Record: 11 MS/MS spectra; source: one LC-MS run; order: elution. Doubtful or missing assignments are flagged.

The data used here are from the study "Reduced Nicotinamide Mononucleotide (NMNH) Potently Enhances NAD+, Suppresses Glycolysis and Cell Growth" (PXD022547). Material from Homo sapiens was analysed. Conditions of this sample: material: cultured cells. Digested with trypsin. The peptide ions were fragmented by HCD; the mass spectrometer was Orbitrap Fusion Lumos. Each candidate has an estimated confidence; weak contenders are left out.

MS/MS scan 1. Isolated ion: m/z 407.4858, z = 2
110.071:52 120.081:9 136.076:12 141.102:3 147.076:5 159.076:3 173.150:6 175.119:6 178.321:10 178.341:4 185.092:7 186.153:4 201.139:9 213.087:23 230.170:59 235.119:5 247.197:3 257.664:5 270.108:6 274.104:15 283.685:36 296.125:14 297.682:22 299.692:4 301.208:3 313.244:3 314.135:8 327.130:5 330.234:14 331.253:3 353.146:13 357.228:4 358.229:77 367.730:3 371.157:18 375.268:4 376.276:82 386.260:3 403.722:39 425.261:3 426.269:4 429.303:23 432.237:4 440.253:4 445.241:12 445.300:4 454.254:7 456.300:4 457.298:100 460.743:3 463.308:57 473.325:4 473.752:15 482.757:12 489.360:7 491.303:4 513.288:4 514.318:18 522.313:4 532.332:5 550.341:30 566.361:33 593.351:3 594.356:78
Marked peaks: none
Top candidate: unassigned
Measured neutral mass: 812.957 Da

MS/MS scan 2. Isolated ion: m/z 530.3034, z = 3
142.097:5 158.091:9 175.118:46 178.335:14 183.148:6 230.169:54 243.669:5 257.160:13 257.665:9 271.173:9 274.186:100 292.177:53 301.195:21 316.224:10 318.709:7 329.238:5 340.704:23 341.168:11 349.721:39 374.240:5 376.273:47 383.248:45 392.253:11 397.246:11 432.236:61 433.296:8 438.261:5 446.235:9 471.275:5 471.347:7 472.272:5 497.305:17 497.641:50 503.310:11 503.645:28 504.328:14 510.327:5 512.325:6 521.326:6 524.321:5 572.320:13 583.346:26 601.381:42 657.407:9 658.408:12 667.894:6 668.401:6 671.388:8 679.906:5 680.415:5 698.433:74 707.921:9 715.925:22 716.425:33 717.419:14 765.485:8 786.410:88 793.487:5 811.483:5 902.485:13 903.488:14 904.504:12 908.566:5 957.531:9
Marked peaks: none
Top candidate: no confident match
Measured neutral mass: 1587.888 Da

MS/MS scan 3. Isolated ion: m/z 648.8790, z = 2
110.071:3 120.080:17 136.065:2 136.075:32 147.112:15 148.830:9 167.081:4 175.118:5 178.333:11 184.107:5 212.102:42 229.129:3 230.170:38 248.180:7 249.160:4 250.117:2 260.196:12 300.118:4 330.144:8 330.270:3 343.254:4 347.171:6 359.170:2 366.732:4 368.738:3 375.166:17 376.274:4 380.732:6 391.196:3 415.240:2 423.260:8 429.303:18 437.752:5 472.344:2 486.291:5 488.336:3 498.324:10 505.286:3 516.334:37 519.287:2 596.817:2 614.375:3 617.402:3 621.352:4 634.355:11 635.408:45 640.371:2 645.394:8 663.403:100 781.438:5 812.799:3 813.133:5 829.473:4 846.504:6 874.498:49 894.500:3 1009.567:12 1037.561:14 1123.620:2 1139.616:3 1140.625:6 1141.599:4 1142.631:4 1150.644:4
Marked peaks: none
Top candidate: unknown
Measured neutral mass: 1295.743 Da

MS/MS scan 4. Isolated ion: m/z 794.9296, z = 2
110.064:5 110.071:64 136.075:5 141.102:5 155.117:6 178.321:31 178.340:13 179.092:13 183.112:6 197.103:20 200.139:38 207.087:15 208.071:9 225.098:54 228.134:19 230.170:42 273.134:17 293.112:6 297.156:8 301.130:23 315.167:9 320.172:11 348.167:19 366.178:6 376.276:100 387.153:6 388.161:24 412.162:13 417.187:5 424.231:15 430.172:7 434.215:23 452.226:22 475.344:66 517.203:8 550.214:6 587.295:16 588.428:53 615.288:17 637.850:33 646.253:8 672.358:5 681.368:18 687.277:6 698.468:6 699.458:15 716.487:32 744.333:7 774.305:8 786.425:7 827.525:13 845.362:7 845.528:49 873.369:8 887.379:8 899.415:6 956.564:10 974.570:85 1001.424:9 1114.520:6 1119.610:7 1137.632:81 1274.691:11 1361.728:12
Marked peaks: none
Top candidate: no reliable match
Measured neutral mass: 1587.845 Da

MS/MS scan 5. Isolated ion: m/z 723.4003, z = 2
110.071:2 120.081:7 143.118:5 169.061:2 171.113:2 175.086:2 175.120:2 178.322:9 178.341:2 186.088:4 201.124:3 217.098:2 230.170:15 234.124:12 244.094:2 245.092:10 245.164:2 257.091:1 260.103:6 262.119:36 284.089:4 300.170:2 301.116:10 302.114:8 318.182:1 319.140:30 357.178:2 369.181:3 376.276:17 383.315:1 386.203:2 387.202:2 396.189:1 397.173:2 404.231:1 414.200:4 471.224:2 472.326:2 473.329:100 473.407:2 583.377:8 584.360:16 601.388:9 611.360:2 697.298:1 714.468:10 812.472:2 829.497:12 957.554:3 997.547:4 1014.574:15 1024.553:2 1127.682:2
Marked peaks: none
Top candidate: no reliable match
Measured neutral mass: 1444.786 Da

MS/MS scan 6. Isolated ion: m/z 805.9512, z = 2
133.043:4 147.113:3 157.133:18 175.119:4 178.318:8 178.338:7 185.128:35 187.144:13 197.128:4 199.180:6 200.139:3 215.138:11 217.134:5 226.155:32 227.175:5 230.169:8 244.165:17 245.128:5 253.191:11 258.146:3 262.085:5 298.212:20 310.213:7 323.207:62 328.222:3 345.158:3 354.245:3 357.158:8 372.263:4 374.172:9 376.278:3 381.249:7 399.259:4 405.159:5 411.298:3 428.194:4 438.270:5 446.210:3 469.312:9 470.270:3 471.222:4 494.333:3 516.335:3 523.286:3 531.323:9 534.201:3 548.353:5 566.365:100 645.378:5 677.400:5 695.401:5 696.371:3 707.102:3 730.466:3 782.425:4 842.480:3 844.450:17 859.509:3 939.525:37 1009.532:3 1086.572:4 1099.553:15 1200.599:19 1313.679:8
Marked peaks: none
Top candidate: no peptide assigned
Measured neutral mass: 1609.888 Da

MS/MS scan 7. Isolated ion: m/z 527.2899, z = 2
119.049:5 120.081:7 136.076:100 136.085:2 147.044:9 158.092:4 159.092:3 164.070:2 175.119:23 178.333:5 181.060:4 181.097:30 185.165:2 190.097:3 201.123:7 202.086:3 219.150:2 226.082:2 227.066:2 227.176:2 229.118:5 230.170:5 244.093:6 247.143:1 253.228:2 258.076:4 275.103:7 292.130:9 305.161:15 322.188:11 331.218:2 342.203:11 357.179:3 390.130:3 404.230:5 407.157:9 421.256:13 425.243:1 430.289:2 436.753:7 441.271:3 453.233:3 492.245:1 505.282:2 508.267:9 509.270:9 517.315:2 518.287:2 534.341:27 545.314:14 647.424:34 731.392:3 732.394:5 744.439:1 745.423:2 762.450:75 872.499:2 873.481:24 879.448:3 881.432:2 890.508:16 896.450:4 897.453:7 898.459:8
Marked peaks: none
Top candidate: unidentified
Measured neutral mass: 1052.565 Da

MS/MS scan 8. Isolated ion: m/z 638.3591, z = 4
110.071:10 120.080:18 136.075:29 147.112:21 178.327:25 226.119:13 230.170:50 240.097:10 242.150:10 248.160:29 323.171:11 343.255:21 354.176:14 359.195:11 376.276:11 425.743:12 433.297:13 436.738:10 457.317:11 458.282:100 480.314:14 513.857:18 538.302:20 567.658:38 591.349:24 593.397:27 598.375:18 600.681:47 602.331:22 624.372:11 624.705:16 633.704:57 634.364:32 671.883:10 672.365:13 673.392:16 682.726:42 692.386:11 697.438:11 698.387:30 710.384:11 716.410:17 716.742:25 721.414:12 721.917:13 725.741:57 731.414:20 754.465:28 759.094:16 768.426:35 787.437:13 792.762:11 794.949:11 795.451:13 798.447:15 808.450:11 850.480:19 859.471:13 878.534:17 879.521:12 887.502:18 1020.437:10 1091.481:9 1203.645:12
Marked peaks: none
Top candidate: no reliable match
Measured neutral mass: 2549.407 Da

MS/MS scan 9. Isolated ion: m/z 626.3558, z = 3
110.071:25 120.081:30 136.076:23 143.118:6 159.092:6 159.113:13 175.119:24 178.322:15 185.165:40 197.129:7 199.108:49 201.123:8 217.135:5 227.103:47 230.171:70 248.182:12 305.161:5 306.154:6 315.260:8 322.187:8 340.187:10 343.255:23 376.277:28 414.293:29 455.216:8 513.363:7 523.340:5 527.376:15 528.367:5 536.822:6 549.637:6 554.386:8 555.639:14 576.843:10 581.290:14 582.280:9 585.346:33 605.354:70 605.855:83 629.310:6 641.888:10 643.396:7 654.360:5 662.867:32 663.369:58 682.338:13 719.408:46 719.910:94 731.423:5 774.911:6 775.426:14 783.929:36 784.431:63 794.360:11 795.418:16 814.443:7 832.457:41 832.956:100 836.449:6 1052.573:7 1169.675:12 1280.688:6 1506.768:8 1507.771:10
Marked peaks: none
Top candidate: no peptide assigned
Measured neutral mass: 1876.046 Da

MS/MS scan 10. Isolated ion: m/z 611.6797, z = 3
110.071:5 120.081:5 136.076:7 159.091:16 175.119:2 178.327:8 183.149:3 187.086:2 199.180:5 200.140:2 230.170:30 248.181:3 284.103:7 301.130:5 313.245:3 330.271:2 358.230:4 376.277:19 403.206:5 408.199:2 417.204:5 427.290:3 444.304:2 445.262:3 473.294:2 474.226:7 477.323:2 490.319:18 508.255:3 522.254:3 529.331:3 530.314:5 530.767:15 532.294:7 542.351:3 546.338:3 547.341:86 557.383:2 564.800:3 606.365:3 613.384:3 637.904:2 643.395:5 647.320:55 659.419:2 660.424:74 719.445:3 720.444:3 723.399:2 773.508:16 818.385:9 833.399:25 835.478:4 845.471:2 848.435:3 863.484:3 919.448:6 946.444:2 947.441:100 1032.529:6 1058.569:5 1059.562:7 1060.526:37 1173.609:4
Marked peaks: none
Top candidate: none found
Measured neutral mass: 1832.017 Da

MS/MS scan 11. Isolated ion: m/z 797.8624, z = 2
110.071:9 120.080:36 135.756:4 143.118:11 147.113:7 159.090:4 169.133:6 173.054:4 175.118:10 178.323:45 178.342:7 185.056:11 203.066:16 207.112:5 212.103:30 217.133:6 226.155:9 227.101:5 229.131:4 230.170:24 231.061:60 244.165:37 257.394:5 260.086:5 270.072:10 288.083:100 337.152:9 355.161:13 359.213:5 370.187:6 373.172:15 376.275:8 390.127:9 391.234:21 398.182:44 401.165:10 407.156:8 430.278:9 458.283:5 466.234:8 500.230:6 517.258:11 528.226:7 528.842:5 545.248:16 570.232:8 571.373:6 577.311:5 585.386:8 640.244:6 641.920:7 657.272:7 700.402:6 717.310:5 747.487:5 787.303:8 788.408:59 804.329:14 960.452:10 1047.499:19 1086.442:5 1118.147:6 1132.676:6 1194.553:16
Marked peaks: none
Top candidate: unidentified
Measured neutral mass: 1593.710 Da